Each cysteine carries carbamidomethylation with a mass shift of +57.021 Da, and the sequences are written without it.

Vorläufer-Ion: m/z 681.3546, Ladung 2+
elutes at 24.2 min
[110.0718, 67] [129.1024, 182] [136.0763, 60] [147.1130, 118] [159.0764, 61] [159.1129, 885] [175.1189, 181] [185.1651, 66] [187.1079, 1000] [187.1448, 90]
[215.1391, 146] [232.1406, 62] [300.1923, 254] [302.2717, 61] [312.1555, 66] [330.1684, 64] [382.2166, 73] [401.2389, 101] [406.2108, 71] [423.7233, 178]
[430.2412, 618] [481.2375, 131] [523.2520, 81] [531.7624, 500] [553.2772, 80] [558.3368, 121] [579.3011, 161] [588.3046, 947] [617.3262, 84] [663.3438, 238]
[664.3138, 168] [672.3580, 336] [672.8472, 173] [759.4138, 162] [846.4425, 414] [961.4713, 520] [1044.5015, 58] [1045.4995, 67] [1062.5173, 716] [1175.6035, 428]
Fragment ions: [(159.0764, "int TG"), (159.1129, "a2"), (175.1189, "y1"), (187.1079, "b2"), (187.1448, "int LT-CO"), (215.1391, "int LT"), (232.1406, "y2"), (300.1923, "b3"), (312.1555, "int LTD-H2O"), (330.1684, "int LTD"), (401.2389, "b4"), (423.7233, "y8(2+)"), (430.2412, "y4"), (481.2375, "y9(2+)"), (523.2520, "y10-NH3(2+)"), (531.7624, "y10(2+)"), (558.3368, "y5"), (579.3011, "y11-H2O(2+)"), (588.3046, "y11(2+)"), (672.8472, "precursor-NH3(2+)"), (759.4138, "y7"), (846.4425, "y8"), (961.4713, "y9"), (1044.5015, "y10-H2O"), (1045.4995, "y10-NH3"), (1062.5173, "y10"), (1175.6035, "y11")]
Best match: SVLTDSSNKPTGR (prob. 99%)
PTMs: none; Molecular formula: C55H96N18O22; Calculated monoisotopic mass: 1360.6947 Da; Error: -0.0 ppm; Explained intensity: 84%; Cleavages seen: 9 of 12; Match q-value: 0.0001; Source protein: C2 domain-containing protein (Esi_0145_0010, D8LF87); Location: 1229-1241; Neutral mass: 1360.695 Da; Order not fixed by the main ion series: S1-V2, S7-N8, P10-T11

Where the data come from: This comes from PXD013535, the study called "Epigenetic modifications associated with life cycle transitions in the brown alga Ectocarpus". Biological source: Ectocarpus siliculosus. Sample details: strain: Ec32; material: histones from isolated nuclei; extract: acid-extracted histones, SDS-PAGE gel band, protease digest. Proteins were subjected to digestion with trypsin. The instrument in this experiment was Q Exactive HF-X; ions were fragmented by HCD.